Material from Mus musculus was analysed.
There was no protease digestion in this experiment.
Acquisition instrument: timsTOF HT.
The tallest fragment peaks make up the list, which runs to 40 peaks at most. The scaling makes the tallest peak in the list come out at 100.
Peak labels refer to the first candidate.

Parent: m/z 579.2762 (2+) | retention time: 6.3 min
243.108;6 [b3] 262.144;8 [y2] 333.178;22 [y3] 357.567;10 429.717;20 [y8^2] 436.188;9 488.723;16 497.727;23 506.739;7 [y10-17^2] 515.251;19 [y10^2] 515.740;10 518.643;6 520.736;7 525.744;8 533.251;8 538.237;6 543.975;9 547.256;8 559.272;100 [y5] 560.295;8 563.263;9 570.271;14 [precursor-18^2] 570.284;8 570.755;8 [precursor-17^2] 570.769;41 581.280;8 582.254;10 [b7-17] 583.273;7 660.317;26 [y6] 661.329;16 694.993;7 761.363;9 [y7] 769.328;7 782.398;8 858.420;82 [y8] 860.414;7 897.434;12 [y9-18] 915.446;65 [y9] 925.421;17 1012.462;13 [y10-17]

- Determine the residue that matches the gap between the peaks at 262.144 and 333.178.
  It works out to 71.034, which fits alanine (A) (residue mass 71.037).

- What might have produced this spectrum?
  GANGPTTPEADK, very strong

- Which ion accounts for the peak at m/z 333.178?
  m/z: 333.178 | Ion: y3 | Description: the last 3 residues (ADK), charge 1+